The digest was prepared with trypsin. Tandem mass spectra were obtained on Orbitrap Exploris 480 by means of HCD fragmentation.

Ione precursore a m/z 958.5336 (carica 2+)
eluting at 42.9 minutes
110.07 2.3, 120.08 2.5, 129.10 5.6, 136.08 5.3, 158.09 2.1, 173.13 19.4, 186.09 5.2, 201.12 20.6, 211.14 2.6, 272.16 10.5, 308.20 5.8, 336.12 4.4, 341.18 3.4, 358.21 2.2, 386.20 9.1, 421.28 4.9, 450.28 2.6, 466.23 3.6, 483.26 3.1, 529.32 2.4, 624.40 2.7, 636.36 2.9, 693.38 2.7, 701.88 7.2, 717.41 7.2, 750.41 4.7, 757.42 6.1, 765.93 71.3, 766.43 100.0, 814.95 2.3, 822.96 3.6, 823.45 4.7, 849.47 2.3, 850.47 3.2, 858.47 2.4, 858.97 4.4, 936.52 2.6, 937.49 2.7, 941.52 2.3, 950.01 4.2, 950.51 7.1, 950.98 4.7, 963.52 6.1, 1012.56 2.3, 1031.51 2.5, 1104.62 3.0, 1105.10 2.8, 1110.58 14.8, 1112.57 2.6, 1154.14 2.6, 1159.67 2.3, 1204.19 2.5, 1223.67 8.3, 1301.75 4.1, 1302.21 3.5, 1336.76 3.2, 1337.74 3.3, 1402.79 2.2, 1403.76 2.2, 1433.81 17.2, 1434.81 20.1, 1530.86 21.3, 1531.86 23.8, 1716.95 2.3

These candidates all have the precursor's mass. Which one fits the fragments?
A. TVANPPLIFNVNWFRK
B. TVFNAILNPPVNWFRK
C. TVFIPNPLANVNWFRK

Answer: A
How many b and y ions match? 18 for A, 6 for B and 7 for C.

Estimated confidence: high, 99%
Fragment annotation:
120.08,immonium F
129.10,y1-H2O
158.09,internal-AN-CO
173.13,a2
186.09,internal-AN
201.12,b2
211.14,internal-PL
272.16,b3
308.20,internal-PPL
358.21,a4
386.20,b4
421.28,internal-PPLI
450.28,y3
466.23,b5-NH3
483.26,b5
636.36,y4
717.41,y11 2+
750.41,y5
757.42,y12-NH3 2+
765.93,y12 2+
766.43,y12 2+ M+1
822.96,y13 2+
823.45,y13 2+ M+1
849.47,y6
858.47,y14 2+
858.97,y14 2+ M+1
936.52,b9-NH3
950.01,precursor-NH3 2+
950.51,precursor-NH3 2+ M+1
963.52,y7
1110.58,y8
1223.67,y9
1336.76,y10
1433.81,y11
1434.81,y11 M+1
1530.86,y12
1531.86,y12 M+1